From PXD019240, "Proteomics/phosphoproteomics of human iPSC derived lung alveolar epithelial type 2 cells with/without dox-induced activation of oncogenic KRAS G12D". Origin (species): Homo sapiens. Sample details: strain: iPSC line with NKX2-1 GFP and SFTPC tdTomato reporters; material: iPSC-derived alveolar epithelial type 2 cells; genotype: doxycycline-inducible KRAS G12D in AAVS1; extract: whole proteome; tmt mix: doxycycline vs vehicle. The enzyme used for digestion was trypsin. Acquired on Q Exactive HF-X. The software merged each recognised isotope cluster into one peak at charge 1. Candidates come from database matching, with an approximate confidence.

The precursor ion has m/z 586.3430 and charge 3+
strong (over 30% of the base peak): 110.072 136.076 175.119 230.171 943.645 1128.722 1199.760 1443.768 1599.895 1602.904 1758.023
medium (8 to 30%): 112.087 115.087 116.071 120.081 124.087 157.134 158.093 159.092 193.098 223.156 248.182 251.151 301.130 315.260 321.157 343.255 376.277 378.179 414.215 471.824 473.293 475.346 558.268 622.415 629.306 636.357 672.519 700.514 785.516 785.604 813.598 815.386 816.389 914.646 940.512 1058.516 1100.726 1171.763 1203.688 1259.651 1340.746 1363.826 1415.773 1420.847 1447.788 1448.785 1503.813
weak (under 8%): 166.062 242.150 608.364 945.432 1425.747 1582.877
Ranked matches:
1) (tmt)-LK(tmt)LEWAYGYR | confident, 99%
Modified residues: a TMT 6/10/11-plex tag on the N-terminus and a TMT 6/10/11-plex tag on K2
Formula: C79[13C]8H131N17[15N]2O19
Share of listed intensity explained: 41%
Cleavages seen: 7 of 9
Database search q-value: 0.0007
Organism: Homo sapiens
Interpreted peaks: tag ion at 230.171 | imm Y at 136.076 | y1 at 175.119 | b6 at 1199.760 | b5 at 1128.722 | imm W at 159.092 | b4^2 at 471.824 | y1-NH3 at 158.093 | a5 at 1100.726 | b2 at 700.514 | a2 at 672.519 | y6 at 815.386 | imm R-NH3 at 112.087 | y5 at 629.306 | a6 at 1171.763 | b1 at 343.255 | a1 at 315.260 | a3 at 785.604 | y4 at 558.268 | b3 at 813.598 | y2-NH3 at 321.157 | y3-NH3 at 378.179